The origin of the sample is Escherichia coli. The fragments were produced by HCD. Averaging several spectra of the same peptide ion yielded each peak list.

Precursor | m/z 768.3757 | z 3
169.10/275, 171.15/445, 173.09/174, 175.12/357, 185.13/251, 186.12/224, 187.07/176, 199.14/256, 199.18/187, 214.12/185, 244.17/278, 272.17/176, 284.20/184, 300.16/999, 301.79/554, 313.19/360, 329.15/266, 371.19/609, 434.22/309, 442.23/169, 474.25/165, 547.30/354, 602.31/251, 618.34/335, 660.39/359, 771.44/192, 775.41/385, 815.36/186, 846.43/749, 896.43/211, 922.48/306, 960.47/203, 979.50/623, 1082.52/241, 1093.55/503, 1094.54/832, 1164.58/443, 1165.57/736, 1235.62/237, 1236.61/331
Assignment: IAGEVIQEPDSGFNPFQMAPR
Confidence: high
Alternatives: none
PTMs: none; Formula: C102H155N27O32S; Calculated mass: 2302.1052 Da; Explained intensity: 20%; Backbone bonds with an ion: 8 of 20; Species: Escherichia coli
Marked peaks: 846.43: y(7)+ | 371.19: b(4)+ | 175.12: y(1)+ | 185.13: b(2)+ | 602.31: y(5)+ | 960.47: y(8)+ | 272.17: y(2)+ | 474.25: y(4)+